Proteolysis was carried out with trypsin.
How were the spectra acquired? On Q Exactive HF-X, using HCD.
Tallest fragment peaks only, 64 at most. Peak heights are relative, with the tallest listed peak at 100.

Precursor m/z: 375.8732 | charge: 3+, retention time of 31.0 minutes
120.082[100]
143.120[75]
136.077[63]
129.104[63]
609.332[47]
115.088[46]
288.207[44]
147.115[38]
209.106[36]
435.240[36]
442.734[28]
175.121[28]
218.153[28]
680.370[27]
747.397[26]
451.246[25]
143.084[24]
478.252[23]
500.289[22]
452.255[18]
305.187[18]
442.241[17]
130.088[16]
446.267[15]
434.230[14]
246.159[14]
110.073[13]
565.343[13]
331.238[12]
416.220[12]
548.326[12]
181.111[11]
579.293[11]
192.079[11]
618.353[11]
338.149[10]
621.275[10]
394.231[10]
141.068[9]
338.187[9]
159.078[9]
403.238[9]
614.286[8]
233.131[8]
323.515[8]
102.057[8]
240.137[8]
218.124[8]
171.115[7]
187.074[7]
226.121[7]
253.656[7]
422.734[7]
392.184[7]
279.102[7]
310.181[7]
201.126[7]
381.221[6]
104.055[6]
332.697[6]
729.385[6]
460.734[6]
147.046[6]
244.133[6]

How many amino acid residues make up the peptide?
Residue count: 11.

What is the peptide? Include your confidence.
GLAHEALESAK (firm)

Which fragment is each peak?
a(2) = 143.120, y(1)-H2O = 129.104, y(1) = 147.115, y(4)-NH3^2 = 209.106, y(8)^2 = 442.734, y(2) = 218.153, y(7) = 747.397, y(9)^2 = 478.252, y(3) = 305.187, y(1)-NH3 = 130.088, y(4) = 434.230, immonium H = 110.073, y(4)-H2O = 416.220, b(6) = 579.293, y(6) = 618.353, internal AHE = 338.149, immonium E = 102.057, b(2) = 171.115, y(2)-NH3 = 201.126, y(7)-H2O = 729.385
Probable co-eluting peptide: ADIAAYK/2 at m/z 376.21, with b(2) = 187.074, y(2) = 310.181, y(3) = 381.221, y(4) = 452.255, y(5) = 565.343, y(6) = 680.370